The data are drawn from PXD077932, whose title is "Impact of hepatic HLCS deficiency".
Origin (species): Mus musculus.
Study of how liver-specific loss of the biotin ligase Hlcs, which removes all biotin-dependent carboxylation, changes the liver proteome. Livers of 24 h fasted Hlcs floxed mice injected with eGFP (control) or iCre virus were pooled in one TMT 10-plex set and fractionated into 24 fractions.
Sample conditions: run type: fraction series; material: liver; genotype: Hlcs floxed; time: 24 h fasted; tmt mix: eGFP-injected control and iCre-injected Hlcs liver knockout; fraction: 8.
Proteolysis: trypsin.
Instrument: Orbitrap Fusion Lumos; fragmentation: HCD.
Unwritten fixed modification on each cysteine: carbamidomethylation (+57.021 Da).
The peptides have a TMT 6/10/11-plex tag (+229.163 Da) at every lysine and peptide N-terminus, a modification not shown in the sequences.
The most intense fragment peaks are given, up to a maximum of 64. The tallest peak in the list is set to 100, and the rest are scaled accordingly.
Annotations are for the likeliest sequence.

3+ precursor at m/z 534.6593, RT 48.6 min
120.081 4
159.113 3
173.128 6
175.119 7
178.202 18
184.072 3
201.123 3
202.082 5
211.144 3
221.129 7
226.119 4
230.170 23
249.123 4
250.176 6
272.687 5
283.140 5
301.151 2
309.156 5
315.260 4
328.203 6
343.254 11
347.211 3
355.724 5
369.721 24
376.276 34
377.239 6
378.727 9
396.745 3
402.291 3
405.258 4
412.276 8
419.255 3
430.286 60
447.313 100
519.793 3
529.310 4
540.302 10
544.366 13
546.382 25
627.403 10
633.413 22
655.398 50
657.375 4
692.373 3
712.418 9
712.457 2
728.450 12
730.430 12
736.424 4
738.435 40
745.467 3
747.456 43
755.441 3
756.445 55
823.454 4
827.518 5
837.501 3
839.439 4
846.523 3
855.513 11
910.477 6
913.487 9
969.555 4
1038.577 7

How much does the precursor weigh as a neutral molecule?
Neutral mass: 1600.956 Da; formula: (m/z − 1.00728) × 3.

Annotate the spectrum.
376.276 y1 | 447.313 y2 | 546.382 y3 | 633.413 y4 | 747.456 y5 | 846.523 y6 | 343.254 b1 | 430.286 b2 | 655.398 b4 | 756.445 b5 | 855.513 b6 | 969.555 b7 | 730.430 y5-NH3 | 529.310 y8-H2O^2 | 412.276 b2-H2O | 738.435 b5-H2O | 837.501 b6-H2O | 1038.577 b8-H2O | 315.260 a1 | 402.291 a2 | 627.403 a4 | 728.450 a5 | 827.518 a6 | 173.128 internal-TV-CO | 184.072 internal-NS-H2O | 201.123 internal-TV | 202.082 internal-NS | 226.119 internal-PQ | 283.140 internal-VNS-H2O | 301.151 internal-VNS | 230.170 whole tag

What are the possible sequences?
LSPQTVNSVAK 99%

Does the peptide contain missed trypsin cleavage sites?
None present.

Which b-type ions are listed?
b1, b2, b4, b5, b6 and b7.

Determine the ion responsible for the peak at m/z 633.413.
It is y4 at m/z 633.413: the last 4 residues (SVAK), charge 1+.